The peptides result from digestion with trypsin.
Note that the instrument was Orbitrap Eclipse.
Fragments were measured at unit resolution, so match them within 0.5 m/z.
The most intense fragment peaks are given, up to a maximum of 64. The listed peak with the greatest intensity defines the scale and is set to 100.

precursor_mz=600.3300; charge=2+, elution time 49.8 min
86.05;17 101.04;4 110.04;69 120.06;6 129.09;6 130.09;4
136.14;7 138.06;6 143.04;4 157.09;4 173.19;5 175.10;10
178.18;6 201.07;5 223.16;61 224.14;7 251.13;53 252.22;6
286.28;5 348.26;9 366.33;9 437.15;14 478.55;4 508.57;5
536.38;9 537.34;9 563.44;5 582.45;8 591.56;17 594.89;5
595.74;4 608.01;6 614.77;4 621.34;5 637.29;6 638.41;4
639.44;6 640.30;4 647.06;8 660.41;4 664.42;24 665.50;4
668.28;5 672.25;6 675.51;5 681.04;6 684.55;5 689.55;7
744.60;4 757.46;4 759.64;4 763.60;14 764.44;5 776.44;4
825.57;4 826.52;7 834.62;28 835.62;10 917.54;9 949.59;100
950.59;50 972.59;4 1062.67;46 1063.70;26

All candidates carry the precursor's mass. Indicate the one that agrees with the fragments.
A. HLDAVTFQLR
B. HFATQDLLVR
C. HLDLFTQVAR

The answer is A. Count the b and y ions that match: 12 for A, 2 for B and 6 for C.

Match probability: 99%
Ion assignments: 86.05: immonium L/I, 120.06: immonium F, 157.09: y1-H2O+, 175.10: y1+, 223.16: a2+, 251.13: b2+, 348.26: b3-H2O+, 366.33: b3+, 437.15: b4+, 536.38: b5+, 563.44: y4+, 591.56: p-H2O++, 637.29: b6+, 664.42: y5+, 665.50: y5+ 13C, 763.60: y6+, 764.44: y6+ 13C, 834.62: y7+, 835.62: y7+ 13C, 949.59: y8+, 950.59: y8+ 13C, 1062.67: y9+, 1063.70: y9+ 13C